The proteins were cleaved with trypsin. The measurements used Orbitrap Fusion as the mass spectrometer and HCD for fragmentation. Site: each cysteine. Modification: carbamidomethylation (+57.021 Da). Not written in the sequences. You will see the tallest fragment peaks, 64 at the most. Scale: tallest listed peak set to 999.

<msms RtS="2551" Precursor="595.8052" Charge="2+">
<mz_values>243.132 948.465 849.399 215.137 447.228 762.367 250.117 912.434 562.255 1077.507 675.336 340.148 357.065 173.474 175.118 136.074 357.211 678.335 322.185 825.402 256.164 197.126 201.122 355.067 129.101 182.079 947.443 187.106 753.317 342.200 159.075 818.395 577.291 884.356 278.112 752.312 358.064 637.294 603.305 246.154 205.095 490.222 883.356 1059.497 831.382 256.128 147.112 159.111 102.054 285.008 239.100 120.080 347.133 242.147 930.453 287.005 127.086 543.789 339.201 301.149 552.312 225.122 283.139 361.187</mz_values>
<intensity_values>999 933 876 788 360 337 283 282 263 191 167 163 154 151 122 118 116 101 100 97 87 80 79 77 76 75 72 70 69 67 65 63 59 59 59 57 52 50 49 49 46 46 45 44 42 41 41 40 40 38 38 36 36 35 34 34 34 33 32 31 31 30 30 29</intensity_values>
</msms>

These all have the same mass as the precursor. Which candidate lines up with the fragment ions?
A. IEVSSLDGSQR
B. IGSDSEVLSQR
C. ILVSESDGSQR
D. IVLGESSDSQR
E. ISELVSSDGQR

Candidate A: IEVSSLDGSQR.

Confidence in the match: near certain
Explained peaks:
y1 175.118
y4 447.228
y5 562.255
y6 675.336
y7 762.367
y8 849.399
y9 948.465
y10 1077.507
b2 243.132
b3 342.200
y8-H2O 831.382
y9-H2O 930.453
y10-H2O 1059.497
b2-H2O 225.122
a2 215.137
internal VS-CO 159.111
internal VS 187.106
internal SL 201.122
imm E 102.054